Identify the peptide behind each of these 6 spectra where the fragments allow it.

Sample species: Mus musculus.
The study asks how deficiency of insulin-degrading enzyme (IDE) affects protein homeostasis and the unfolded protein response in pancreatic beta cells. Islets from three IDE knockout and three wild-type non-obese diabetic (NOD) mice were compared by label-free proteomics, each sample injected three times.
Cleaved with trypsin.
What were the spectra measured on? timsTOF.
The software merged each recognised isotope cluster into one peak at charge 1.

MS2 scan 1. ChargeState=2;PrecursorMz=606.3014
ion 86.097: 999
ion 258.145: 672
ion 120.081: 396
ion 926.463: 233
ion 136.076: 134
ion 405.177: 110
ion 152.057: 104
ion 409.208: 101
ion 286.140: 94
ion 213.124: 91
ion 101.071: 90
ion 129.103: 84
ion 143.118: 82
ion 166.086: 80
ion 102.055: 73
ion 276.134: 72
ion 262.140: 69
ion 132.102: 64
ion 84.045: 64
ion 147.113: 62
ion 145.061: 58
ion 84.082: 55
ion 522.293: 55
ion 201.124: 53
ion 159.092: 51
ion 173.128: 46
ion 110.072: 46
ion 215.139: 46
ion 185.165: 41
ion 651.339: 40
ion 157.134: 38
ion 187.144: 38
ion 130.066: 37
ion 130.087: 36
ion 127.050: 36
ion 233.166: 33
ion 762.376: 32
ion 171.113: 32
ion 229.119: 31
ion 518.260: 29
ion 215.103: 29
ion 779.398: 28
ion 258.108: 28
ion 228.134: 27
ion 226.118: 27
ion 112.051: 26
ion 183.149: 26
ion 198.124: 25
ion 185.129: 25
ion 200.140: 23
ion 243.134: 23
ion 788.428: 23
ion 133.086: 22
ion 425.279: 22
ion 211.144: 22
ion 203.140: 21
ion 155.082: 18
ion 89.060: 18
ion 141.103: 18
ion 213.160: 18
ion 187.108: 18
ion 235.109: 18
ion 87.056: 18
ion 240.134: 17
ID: [Carbamidomethyl]-DIFQEIFDK - 0.70 / something else - 0.30
Fragment assignments:
ion 86.097: 999 immonium L/I
ion 258.145: 672 a2
ion 120.081: 396 immonium F
ion 926.463: 233 y7
ion 136.076: 134 ?
ion 405.177: 110 internal FQE
ion 152.057: 104 ?
ion 409.208: 101 y3
ion 286.140: 94 b2
ion 213.124: 91 ?
ion 101.071: 90 immonium Q
ion 129.103: 84 y1-H2O
ion 143.118: 82 ?
ion 166.086: 80 ?
ion 102.055: 73 immonium E
ion 276.134: 72 internal FQ
ion 262.140: 69 y2
ion 132.102: 64 ?
ion 84.045: 64 immonium E-H2O
ion 147.113: 62 y1
ion 145.061: 58 a1
ion 84.082: 55 immonium K-NH3
ion 522.293: 55 y4
ion 201.124: 53 ?
ion 159.092: 51 ?
ion 173.128: 46 ?
ion 110.072: 46 ?
ion 215.139: 46 internal EI-CO
ion 185.165: 41 ?
ion 651.339: 40 y5
ion 157.134: 38 ?
ion 187.144: 38 ?
ion 130.066: 37 ?
ion 130.087: 36 y1-NH3
ion 127.050: 36 ?
ion 233.166: 33 ?
ion 762.376: 32 y6-NH3
ion 171.113: 32 ?
ion 229.119: 31 ?
ion 518.260: 29 internal IFQE
ion 215.103: 29 ?
ion 779.398: 28 y6
ion 258.108: 28 internal QE
ion 228.134: 27 ?
ion 226.118: 27 ?
ion 112.051: 26 ?
ion 183.149: 26 ?
ion 198.124: 25 ?
ion 185.129: 25 ?
ion 200.140: 23 ?
ion 243.134: 23 internal EI
ion 788.428: 23 ?
ion 133.086: 22 ?
ion 425.279: 22 ?
ion 211.144: 22 ?
ion 203.140: 21 ?
ion 155.082: 18 ?
ion 89.060: 18 ?
ion 141.103: 18 ?
ion 213.160: 18 ?
ion 187.108: 18 ?
ion 235.109: 18 ?
ion 87.056: 18 ?
ion 240.134: 17 ?

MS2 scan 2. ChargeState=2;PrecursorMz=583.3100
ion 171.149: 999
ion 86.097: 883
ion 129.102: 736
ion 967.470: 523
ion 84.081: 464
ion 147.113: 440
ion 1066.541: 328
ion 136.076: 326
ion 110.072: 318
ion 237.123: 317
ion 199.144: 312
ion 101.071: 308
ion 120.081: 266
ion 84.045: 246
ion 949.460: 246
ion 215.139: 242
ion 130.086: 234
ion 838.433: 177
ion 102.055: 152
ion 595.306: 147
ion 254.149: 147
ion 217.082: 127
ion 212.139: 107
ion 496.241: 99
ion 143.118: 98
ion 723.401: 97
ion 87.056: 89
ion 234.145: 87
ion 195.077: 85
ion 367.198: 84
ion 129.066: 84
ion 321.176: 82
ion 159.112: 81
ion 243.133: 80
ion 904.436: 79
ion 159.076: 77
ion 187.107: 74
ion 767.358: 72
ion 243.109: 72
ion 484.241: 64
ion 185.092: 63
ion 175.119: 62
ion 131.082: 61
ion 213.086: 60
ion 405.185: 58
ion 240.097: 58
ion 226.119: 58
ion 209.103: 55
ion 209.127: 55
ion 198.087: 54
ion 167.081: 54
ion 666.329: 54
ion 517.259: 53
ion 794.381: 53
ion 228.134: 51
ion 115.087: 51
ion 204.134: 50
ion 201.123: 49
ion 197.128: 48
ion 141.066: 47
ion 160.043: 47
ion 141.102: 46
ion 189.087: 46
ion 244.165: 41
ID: VVEDKVEGYK - 0.99
Fragment assignments:
ion 171.149: 999 a2
ion 86.097: 883 ?
ion 129.102: 736 y1-H2O
ion 967.470: 523 y8
ion 84.081: 464 immonium K-NH3
ion 147.113: 440 y1
ion 1066.541: 328 y9
ion 136.076: 326 immonium Y
ion 110.072: 318 ?
ion 237.123: 317 ?
ion 199.144: 312 b2
ion 101.071: 308 ?
ion 120.081: 266 ?
ion 84.045: 246 immonium E-H2O
ion 949.460: 246 y8-H2O
ion 215.139: 242 ?
ion 130.086: 234 y1-NH3
ion 838.433: 177 y7
ion 102.055: 152 immonium E
ion 595.306: 147 y5
ion 254.149: 147 ?
ion 217.082: 127 ?
ion 212.139: 107 ?
ion 496.241: 99 y4
ion 143.118: 98 ?
ion 723.401: 97 y6
ion 87.056: 89 ?
ion 234.145: 87 ?
ion 195.077: 85 ?
ion 367.198: 84 y3
ion 129.066: 84 ?
ion 321.176: 82 ?
ion 159.112: 81 ?
ion 243.133: 80 ?
ion 904.436: 79 ?
ion 159.076: 77 ?
ion 187.107: 74 ?
ion 767.358: 72 ?
ion 243.109: 72 ?
ion 484.241: 64 y8 2+
ion 185.092: 63 ?
ion 175.119: 62 ?
ion 131.082: 61 ?
ion 213.086: 60 ?
ion 405.185: 58 ?
ion 240.097: 58 ?
ion 226.119: 58 ?
ion 209.103: 55 ?
ion 209.127: 55 ?
ion 198.087: 54 ?
ion 167.081: 54 ?
ion 666.329: 54 ?
ion 517.259: 53 ?
ion 794.381: 53 ?
ion 228.134: 51 ?
ion 115.087: 51 ?
ion 204.134: 50 ?
ion 201.123: 49 ?
ion 197.128: 48 ?
ion 141.066: 47 ?
ion 160.043: 47 ?
ion 141.102: 46 ?
ion 189.087: 46 ?
ion 244.165: 41 ?

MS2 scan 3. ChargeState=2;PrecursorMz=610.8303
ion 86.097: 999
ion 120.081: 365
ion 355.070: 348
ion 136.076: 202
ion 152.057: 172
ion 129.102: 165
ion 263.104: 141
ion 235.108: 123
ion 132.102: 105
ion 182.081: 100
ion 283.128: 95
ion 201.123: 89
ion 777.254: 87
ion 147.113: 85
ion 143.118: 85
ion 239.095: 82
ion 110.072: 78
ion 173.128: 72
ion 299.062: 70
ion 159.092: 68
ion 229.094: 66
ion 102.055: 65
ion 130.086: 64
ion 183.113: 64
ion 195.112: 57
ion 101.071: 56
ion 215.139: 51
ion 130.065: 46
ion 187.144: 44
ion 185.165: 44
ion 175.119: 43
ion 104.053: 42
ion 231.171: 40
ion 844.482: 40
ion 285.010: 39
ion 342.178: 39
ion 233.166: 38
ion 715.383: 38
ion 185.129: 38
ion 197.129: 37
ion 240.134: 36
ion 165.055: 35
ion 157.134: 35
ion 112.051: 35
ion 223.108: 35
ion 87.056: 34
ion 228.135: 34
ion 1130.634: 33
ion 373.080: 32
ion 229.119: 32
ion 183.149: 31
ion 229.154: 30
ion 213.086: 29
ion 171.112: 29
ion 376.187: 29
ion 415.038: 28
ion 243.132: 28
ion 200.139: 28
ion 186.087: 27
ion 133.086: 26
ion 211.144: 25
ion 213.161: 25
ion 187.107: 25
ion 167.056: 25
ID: none found

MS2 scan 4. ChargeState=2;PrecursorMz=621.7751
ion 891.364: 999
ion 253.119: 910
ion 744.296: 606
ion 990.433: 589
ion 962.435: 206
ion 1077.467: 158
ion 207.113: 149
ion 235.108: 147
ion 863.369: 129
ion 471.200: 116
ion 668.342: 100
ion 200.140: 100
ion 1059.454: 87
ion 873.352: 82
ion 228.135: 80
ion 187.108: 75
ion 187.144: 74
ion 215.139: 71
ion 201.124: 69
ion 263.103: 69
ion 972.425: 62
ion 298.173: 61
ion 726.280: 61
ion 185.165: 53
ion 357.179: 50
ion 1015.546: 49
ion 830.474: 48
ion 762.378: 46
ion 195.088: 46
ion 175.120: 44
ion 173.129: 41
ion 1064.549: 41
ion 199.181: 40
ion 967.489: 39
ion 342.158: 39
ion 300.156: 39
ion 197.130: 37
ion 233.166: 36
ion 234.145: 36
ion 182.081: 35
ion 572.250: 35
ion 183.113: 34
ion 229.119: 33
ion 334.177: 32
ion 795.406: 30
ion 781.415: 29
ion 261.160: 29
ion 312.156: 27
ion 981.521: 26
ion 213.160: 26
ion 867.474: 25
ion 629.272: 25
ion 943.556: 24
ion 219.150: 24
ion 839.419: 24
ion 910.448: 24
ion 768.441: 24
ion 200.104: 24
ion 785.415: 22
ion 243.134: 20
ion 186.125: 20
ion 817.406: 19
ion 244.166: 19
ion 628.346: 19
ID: HGFETGDFVSF - 0.99
Fragment assignments:
ion 891.364: 999 b8
ion 253.119: 910 y2
ion 744.296: 606 b7
ion 990.433: 589 b9
ion 962.435: 206 a9
ion 1077.467: 158 b10
ion 207.113: 149 ?
ion 235.108: 147 y2-H2O
ion 863.369: 129 a8
ion 471.200: 116 b4
ion 668.342: 100 ?
ion 200.140: 100 ?
ion 1059.454: 87 b10-H2O
ion 873.352: 82 b8-H2O
ion 228.135: 80 ?
ion 187.108: 75 internal VS
ion 187.144: 74 ?
ion 215.139: 71 ?
ion 201.124: 69 ?
ion 263.103: 69 internal DF
ion 972.425: 62 b9-H2O
ion 298.173: 61 ?
ion 726.280: 61 b7-H2O
ion 185.165: 53 ?
ion 357.179: 50 ?
ion 1015.546: 49 ?
ion 830.474: 48 ?
ion 762.378: 46 ?
ion 195.088: 46 b2
ion 175.120: 44 ?
ion 173.129: 41 ?
ion 1064.549: 41 ?
ion 199.181: 40 ?
ion 967.489: 39 ?
ion 342.158: 39 b3
ion 300.156: 39 ?
ion 197.130: 37 ?
ion 233.166: 36 ?
ion 234.145: 36 ?
ion 182.081: 35 ?
ion 572.250: 35 b5
ion 183.113: 34 ?
ion 229.119: 33 ?
ion 334.177: 32 y3-H2O
ion 795.406: 30 ?
ion 781.415: 29 ?
ion 261.160: 29 ?
ion 312.156: 27 ?
ion 981.521: 26 ?
ion 213.160: 26 ?
ion 867.474: 25 ?
ion 629.272: 25 b6
ion 943.556: 24 ?
ion 219.150: 24 ?
ion 839.419: 24 ?
ion 910.448: 24 ?
ion 768.441: 24 ?
ion 200.104: 24 ?
ion 785.415: 22 ?
ion 243.134: 20 ?
ion 186.125: 20 ?
ion 817.406: 19 ?
ion 244.166: 19 ?
ion 628.346: 19 ?

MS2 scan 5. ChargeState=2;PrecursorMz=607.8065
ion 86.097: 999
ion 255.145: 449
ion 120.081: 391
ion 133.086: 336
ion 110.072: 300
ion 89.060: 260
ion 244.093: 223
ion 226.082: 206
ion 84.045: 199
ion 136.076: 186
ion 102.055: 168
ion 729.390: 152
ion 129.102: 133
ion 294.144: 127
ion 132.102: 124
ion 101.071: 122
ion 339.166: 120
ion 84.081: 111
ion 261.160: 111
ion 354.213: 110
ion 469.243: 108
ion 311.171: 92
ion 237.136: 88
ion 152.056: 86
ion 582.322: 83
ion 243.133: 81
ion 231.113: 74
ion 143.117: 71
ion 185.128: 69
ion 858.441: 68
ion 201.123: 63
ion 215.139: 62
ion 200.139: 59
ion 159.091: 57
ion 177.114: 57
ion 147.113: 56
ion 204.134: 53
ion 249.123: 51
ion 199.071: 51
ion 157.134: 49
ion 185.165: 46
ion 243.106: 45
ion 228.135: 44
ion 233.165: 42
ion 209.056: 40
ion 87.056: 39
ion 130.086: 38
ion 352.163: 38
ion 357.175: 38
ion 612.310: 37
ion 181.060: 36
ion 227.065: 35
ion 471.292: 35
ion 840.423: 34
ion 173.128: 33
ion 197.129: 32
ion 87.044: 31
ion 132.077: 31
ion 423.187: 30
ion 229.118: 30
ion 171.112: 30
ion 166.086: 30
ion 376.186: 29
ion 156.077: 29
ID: ENLEFIDVHV - 0.99
Fragment assignments:
ion 86.097: 999 immonium L/I
ion 255.145: 449 y2
ion 120.081: 391 immonium F
ion 133.086: 336 ?
ion 110.072: 300 immonium H
ion 89.060: 260 ?
ion 244.093: 223 b2
ion 226.082: 206 b2-H2O
ion 84.045: 199 immonium E-H2O
ion 136.076: 186 ?
ion 102.055: 168 a1
ion 729.390: 152 y6
ion 129.102: 133 ?
ion 294.144: 127 ?
ion 132.102: 124 ?
ion 101.071: 122 ?
ion 339.166: 120 b3-H2O
ion 84.081: 111 ?
ion 261.160: 111 internal FI
ion 354.213: 110 y3
ion 469.243: 108 y4
ion 311.171: 92 ?
ion 237.136: 88 y2-H2O
ion 152.056: 86 ?
ion 582.322: 83 y5
ion 243.133: 81 internal LE
ion 231.113: 74 ?
ion 143.117: 71 ?
ion 185.128: 69 ?
ion 858.441: 68 y7
ion 201.123: 63 internal ID-CO
ion 215.139: 62 internal LE-CO
ion 200.139: 59 internal NL-CO
ion 159.091: 57 ?
ion 177.114: 57 ?
ion 147.113: 56 ?
ion 204.134: 53 ?
ion 249.123: 51 ?
ion 199.071: 51 ?
ion 157.134: 49 ?
ion 185.165: 46 ?
ion 243.106: 45 ?
ion 228.135: 44 internal NL
ion 233.165: 42 internal FI-CO
ion 209.056: 40 ?
ion 87.056: 39 immonium N
ion 130.086: 38 ?
ion 352.163: 38 internal DVH
ion 357.175: 38 b3
ion 612.310: 37 ?
ion 181.060: 36 ?
ion 227.065: 35 b2-NH3
ion 471.292: 35 ?
ion 840.423: 34 y7-H2O
ion 173.128: 33 ?
ion 197.129: 32 ?
ion 87.044: 31 ?
ion 132.077: 31 ?
ion 423.187: 30 ?
ion 229.118: 30 internal ID
ion 171.112: 30 ?
ion 166.086: 30 ?
ion 376.186: 29 internal FID
ion 156.077: 29 ?

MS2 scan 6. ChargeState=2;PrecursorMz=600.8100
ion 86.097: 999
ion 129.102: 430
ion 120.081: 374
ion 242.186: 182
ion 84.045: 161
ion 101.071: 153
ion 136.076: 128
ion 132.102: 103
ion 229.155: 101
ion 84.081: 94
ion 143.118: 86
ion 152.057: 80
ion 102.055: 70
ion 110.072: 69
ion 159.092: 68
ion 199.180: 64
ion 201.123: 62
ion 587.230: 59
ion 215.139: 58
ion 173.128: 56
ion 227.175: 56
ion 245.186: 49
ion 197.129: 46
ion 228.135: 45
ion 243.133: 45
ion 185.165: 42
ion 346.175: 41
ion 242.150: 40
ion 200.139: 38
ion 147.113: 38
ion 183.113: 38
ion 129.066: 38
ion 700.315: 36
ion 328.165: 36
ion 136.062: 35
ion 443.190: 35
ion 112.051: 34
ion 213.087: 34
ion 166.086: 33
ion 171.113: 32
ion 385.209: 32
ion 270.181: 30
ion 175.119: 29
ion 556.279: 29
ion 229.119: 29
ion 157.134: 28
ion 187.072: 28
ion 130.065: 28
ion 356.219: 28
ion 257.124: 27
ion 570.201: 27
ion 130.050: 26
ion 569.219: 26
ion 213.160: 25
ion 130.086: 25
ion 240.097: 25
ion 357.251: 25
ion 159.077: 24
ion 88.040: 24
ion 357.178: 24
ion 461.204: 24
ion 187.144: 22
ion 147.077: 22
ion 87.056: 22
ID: QVEDDIQQLL - 0.75 / something else - 0.25
Fragment assignments:
ion 86.097: 999 immonium L/I
ion 129.102: 430 ?
ion 120.081: 374 ?
ion 242.186: 182 ?
ion 84.045: 161 immonium E-H2O
ion 101.071: 153 a1
ion 136.076: 128 ?
ion 132.102: 103 y1
ion 229.155: 101 ?
ion 84.081: 94 ?
ion 143.118: 86 ?
ion 152.057: 80 ?
ion 102.055: 70 immonium E
ion 110.072: 69 ?
ion 159.092: 68 ?
ion 199.180: 64 ?
ion 201.123: 62 ?
ion 587.230: 59 b5
ion 215.139: 58 ?
ion 173.128: 56 ?
ion 227.175: 56 y2-H2O
ion 245.186: 49 y2
ion 197.129: 46 ?
ion 228.135: 45 b2
ion 243.133: 45 ?
ion 185.165: 42 ?
ion 346.175: 41 ?
ion 242.150: 40 ?
ion 200.139: 38 a2
ion 147.113: 38 ?
ion 183.113: 38 ?
ion 129.066: 38 ?
ion 700.315: 36 b6
ion 328.165: 36 ?
ion 136.062: 35 ?
ion 443.190: 35 ?
ion 112.051: 34 ?
ion 213.087: 34 ?
ion 166.086: 33 ?
ion 171.113: 32 ?
ion 385.209: 32 ?
ion 270.181: 30 ?
ion 175.119: 29 ?
ion 556.279: 29 ?
ion 229.119: 29 ?
ion 157.134: 28 ?
ion 187.072: 28 ?
ion 130.065: 28 ?
ion 356.219: 28 y3-NH3
ion 257.124: 27 ?
ion 570.201: 27 b5-NH3
ion 130.050: 26 ?
ion 569.219: 26 b5-H2O
ion 213.160: 25 ?
ion 130.086: 25 ?
ion 240.097: 25 ?
ion 357.251: 25 ?
ion 159.077: 24 ?
ion 88.040: 24 immonium D
ion 357.178: 24 b3
ion 461.204: 24 ?
ion 187.144: 22 ?
ion 147.077: 22 ?
ion 87.056: 22 ?